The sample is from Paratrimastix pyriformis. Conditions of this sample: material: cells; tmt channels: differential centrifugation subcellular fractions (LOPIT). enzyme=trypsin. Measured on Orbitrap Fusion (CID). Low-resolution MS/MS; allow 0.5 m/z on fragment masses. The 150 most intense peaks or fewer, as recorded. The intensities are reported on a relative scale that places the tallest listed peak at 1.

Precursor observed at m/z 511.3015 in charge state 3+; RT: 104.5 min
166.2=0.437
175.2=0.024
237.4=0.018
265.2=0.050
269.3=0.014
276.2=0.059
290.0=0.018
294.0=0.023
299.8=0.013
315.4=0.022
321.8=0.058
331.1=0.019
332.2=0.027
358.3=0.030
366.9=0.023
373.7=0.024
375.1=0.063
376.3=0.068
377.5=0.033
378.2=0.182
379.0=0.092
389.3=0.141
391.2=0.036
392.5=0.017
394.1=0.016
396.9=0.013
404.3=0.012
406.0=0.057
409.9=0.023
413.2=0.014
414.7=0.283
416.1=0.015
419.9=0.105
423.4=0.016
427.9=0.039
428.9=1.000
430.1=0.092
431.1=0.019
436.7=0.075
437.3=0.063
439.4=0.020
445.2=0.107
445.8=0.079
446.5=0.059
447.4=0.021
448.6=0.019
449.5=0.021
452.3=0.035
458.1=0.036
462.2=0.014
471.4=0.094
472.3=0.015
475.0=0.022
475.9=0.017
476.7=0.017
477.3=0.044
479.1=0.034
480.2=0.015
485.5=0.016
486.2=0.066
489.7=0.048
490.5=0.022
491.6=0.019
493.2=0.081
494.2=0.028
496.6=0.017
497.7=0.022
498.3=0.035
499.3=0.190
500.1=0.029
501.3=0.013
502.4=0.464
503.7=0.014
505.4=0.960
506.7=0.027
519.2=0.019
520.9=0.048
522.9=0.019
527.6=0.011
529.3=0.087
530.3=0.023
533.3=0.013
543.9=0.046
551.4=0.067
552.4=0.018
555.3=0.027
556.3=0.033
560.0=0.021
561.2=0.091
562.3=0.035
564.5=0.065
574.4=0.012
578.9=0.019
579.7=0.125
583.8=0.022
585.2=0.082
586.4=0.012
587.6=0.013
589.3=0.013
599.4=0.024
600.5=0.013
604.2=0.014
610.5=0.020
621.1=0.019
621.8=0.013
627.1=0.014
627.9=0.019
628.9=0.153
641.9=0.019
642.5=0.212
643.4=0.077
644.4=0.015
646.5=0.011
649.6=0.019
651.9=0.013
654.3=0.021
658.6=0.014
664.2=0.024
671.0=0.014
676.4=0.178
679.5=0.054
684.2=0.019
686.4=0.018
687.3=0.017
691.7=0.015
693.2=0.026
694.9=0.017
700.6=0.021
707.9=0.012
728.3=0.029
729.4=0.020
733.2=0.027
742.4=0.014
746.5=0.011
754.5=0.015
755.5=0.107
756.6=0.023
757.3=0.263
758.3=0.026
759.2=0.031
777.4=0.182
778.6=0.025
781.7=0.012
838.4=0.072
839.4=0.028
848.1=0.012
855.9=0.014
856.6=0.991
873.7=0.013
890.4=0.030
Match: (+229.16)-TVVLLTDDAVTR - very strong
PTMs: a TMT 6/10/11-plex tag on the N-terminus | Chemical formula: C64[13C]4H119N16[15N]O22 | Calculated mass: 1530.8820 Da | Error: +0.4 ppm | Intensity explained: 57% | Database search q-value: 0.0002 | From protein: Exosome complex exonuclease RRP44 (PAPYR_4419, A0ABQ8ULG3) | Protein's organism: Paratrimastix pyriformis | Stretches of unproven order: D8-A9
What each peak is: 175.2: y(1); 276.2: y(2); 375.1: y(3); 561.2: y(5); 676.4: y(6); 777.4: y(7); 389.3: y(7)^2; 890.4: y(8); 502.4: y(9)^2; 166.2: b(1)^2; 529.3: b(3); 642.5: b(4); 755.5: b(5); 378.2: b(5)^2; 856.6: b(6); 428.9: b(6)^2; 579.7: b(9)^2; 628.9: b(10)^2; 419.9: b(6)-H2O^2; 505.4: parent-H2O^3; 530.3: b(3) isotope; 562.3: y(5) isotope; 643.4: b(4) isotope; 756.6: b(5) isotope